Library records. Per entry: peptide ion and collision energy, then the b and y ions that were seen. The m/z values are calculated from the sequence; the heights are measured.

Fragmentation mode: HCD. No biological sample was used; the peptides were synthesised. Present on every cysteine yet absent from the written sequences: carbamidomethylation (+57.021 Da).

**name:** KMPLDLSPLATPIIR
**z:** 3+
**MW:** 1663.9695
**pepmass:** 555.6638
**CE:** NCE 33
n;m/z;RA;Ion
1;175.119;13;y1
2;249.674;29;y4++
3;260.143;6;b2
4;288.203;5;y2
5;300.197;7;y5++
6;349.699;1;b6++
7;393.215;5;b7++
8;401.287;8;y3
9;440.784;38;y8++
10;441.741;8;b8++
11;470.280;5;b4
12;484.300;3;y9++
13;498.340;93;y4
14;585.307;24;b5
15;599.388;48;y5
16;670.425;100;y6
17;698.391;15;b6
18;783.509;27;y7
19;785.423;37;b7
20;880.561;37;y8
21;967.594;3;y9
22;995.559;10;b9
23;1066.597;6;b10

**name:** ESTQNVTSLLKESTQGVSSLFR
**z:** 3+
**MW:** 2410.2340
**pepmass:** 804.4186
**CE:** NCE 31
n;m/z;RA;Ion
1;175.119;20;y1
2;322.187;9;y2
3;522.303;11;y4
4;609.336;45;y5
5;669.854;48;y12++
6;708.404;7;y6
7;726.396;30;y13++
8;765.425;77;y7
9;782.938;11;y14++
10;826.454;23;y15++
11;876.978;100;y16++
12;893.484;36;y8
13;926.512;30;y17++
14;983.534;75;y18++
15;1047.563;11;y19++
16;1081.564;36;y10
17;1098.087;11;y20++
18;1210.606;43;y11
19;1338.701;23;y12
20;1451.785;9;y13
21;1564.869;7;y14

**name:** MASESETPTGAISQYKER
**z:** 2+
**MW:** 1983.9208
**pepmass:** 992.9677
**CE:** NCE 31
n;m/z;RA;Ion
1;175.119;6;y1
2;203.085;6;b2
3;290.117;5;b3
4;304.162;4;y2
5;419.159;6;b4
6;432.257;4;y3
7;625.330;7;y11++
8;675.854;12;y12++
9;736.282;7;b7
10;783.892;6;y14++
11;810.410;25;y6
12;891.929;6;y16++
13;923.495;14;y7
14;1051.553;15;y9
15;1249.654;100;y11
16;1350.701;24;y12
17;1479.744;4;y13
18;1566.776;6;y14

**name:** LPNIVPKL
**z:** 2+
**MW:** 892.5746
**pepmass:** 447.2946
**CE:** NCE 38
n;m/z;RA;Ion
1;132.102;10;y1
2;211.144;8;b2
3;260.197;21;y2
4;325.187;79;b3
5;357.250;100;y3
6;390.753;9;y7++
7;438.271;10;b4
8;456.318;15;y4
9;537.340;2;b5
10;569.402;4;y5
11;683.445;8;y6
12;780.498;3;y7

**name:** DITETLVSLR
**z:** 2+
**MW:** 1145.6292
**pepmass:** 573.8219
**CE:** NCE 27
n;m/z;RA;Ion
1;175.119;4;y1
2;229.118;43;b2
3;288.203;6;y2
4;330.166;16;b3
5;344.721;1;y6++
6;375.235;30;y3
7;459.209;4;b4
8;459.766;13;y8++
9;474.303;40;y4
10;560.256;7;b5
11;587.388;30;y5
12;673.340;2;b6
13;688.435;71;y6
14;772.409;1;b7
15;817.478;39;y7
16;918.525;100;y8

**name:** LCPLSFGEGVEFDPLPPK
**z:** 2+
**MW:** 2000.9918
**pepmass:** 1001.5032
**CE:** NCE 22
n;m/z;RA;Ion
1;274.122;16;b2
2;341.218;19;y3
3;371.175;3;b3
4;484.259;5;b4
5;551.355;8;y5
6;571.291;5;b5
7;666.382;2;y6
8;718.359;4;b6
9;759.877;1;y14++
10;775.381;1;b7
11;813.451;3;y7
12;864.946;100;y16++
13;904.423;4;b8
14;942.493;7;y8
15;944.961;4;y17++
16;961.445;1;b9
17;1041.562;2;y9
18;1060.513;3;b10
19;1098.583;10;y10
20;1189.556;2;b11
21;1227.626;3;y11
22;1284.647;16;y12
23;1431.715;9;y13
24;1451.651;2;b13
25;1518.747;12;y14
26;1661.788;4;b15
27;1728.884;13;y16

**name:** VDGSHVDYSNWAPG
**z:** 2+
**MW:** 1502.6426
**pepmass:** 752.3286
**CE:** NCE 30
n;m/z;RA;Ion
1;173.092;100;y2
2;244.129;8;y3
3;496.215;5;b5
4;595.283;7;b6
5;616.770;4;y11++
6;631.283;3;y6
7;710.310;5;b7
8;873.374;7;b8
9;960.406;4;b9
10;1074.449;16;b10
11;1232.533;4;y11
12;1260.528;8;b11
13;1331.565;17;b12

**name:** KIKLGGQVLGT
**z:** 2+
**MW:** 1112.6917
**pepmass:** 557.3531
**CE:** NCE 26
n;m/z;RA;Ion
1;120.066;14;y1
2;177.087;23;y2
3;242.186;23;b2
4;290.171;21;y3
5;363.237;6;b7++
6;370.281;12;b3
7;389.239;5;y4
8;412.771;60;b8++
9;469.313;100;b9++
10;483.365;14;b4
11;497.824;38;b10++
12;517.298;1;y5
13;597.408;3;b6
14;631.341;2;y7
15;725.467;9;b7
16;744.425;5;y8
17;824.535;42;b8
18;872.520;12;y9
19;937.619;18;b9
20;985.604;8;y10
21;994.641;4;b10

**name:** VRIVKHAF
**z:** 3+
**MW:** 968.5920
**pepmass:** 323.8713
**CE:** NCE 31
n;m/z;RA;Ion
1;166.086;98;y1
2;237.123;15;y2
3;256.177;100;b2
4;367.245;17;b6++
5;369.261;46;b3
6;374.182;37;y3
7;402.764;20;b7++
8;435.769;12;y7++
9;468.329;12;b4
10;502.277;22;y4
11;596.424;63;b5
12;601.346;5;y5

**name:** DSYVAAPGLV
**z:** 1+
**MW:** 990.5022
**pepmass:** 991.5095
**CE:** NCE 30
n;m/z;RA;Ion
1;231.170;11;y2
2;288.192;5;y3
3;366.130;16;b3
4;385.245;100;y4
5;456.282;16;y5
6;465.198;15;b4
7;536.235;16;b5
8;607.272;8;b6

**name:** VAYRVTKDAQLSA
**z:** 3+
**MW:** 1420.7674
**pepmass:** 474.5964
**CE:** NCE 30
n;m/z;RA;Ion
1;90.055;22;y1
2;171.113;39;b2
3;177.087;100;y2
4;290.171;21;y3
5;295.176;2;b5++
6;334.176;6;b3
7;418.230;57;y4
8;467.261;10;b8++
9;489.267;100;y5
10;490.277;14;b4
11;502.780;9;b9++
12;544.807;6;y10++
13;566.809;26;b10++
14;589.346;12;b5
15;604.294;56;y6
16;623.351;16;b11++
17;626.338;24;y11++
18;661.857;31;y12++
19;666.867;5;b12++
20;690.393;29;b6
21;818.488;4;b7
22;933.515;6;b8
23;1004.552;3;b9
24;1132.611;1;b10

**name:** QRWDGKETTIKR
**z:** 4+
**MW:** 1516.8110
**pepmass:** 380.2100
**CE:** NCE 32
n;m/z;RA;Ion
1;175.119;68;y1
2;208.653;5;y3++
3;259.176;6;y4++
4;285.167;15;b2
5;292.515;2;y7+++
6;303.214;100;y2
7;309.700;8;y5++
8;311.522;23;y8+++
9;374.222;14;y6++
10;416.298;48;y3
11;438.269;5;y7++
12;450.720;3;b7++
13;463.925;3;y11+++
14;466.780;9;y8++
15;471.246;7;b3
16;501.244;2;b8++
17;517.346;35;y4
18;524.293;2;y9++
19;586.273;38;b4
20;618.393;30;y5
21;643.295;23;b5
22;747.436;23;y6
23;771.390;3;b6